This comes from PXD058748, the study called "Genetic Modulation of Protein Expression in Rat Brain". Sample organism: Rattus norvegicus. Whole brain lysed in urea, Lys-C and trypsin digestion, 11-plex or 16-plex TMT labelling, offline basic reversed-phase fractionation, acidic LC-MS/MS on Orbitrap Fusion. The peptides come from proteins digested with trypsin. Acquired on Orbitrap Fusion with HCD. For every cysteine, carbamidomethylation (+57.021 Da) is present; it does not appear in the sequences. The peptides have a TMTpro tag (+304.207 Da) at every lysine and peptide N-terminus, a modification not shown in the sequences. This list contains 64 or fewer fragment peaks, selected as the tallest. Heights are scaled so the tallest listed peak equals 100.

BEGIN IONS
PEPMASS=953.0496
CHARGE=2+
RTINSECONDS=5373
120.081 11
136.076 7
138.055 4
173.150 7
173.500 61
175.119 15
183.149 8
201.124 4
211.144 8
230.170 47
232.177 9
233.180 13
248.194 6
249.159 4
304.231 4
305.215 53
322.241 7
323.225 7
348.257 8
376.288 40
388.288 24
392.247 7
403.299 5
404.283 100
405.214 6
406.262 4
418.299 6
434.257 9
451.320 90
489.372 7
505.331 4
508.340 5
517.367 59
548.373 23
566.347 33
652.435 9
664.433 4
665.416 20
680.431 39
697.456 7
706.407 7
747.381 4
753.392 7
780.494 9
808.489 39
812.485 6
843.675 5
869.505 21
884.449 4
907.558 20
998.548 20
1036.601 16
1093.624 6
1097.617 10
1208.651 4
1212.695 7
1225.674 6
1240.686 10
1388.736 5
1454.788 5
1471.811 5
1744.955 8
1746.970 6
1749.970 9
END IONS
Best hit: VLYQVEGFVDK [99%]
Mods: only the fixed ones | Elemental formula: C77[13C]14H143N15[15N]4O24 | Calculated monoisotopic mass: 1904.0904 Da | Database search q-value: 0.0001 | Source protein: Unconventional myosin-Ib (Myo1b, Q05096) | Taxon: Rattus norvegicus | Precursor neutral mass: 1904.085 Da
Identified fragments: imm F at 120.081, imm Y at 136.076, intact tag at 305.215, a1 at 376.288, b1 at 404.283, int(LYQ) at 405.214, y1 at 451.320, a2 at 489.372, b2 at 517.367, y2 at 566.347, a3 at 652.435, y3 at 665.416, b3 at 680.431, a4 at 780.494, b4 at 808.489, y4 at 812.485, y5 at 869.505, b5 at 907.558, y6 at 998.548, b6 at 1036.601, b7 at 1093.624, y7 at 1097.617, y8-NH3 at 1208.651, a8 at 1212.695, y8 at 1225.674, b8 at 1240.686, y9 at 1388.736, b10 at 1454.788